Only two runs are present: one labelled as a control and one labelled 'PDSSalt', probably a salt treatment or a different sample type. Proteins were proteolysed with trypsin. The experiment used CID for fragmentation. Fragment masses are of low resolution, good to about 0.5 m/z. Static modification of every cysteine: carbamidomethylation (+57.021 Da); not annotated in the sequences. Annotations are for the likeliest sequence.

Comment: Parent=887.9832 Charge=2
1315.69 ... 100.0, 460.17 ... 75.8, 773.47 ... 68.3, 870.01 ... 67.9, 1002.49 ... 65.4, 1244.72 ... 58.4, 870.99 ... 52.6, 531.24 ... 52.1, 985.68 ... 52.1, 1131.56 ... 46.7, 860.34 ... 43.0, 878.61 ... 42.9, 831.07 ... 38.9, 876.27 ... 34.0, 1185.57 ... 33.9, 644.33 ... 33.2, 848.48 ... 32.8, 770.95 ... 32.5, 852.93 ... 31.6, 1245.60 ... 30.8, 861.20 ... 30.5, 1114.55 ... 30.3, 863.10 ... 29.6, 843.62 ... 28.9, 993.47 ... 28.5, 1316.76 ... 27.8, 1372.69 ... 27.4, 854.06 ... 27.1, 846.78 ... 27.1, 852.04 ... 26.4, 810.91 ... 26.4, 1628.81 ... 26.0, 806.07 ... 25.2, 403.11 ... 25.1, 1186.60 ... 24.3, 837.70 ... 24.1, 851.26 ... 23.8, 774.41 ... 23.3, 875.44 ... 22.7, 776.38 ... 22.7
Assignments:
403.11 → y4
460.17 → y5
531.24 → y6
644.33 → y7
773.47 → y8
774.41 → y8+i
878.61 → p-H2O(2+)
985.68 → y10
1002.49 → b9
1131.56 → b10
1244.72 → b11
1245.60 → b11+i
1315.69 → b12
1316.76 → b12+i
1372.69 → b13
1628.81 → b16
Likeliest peptide: (ac)-M(ox)SISSLLVLELAGNAAK
Estimated confidence: 90%
Monoisotopic mass: 1773.9546 Da
Cleavages seen: 7 of 16
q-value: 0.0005
Residues the ladder does not order: M1-L7, V8-L9, N14-A16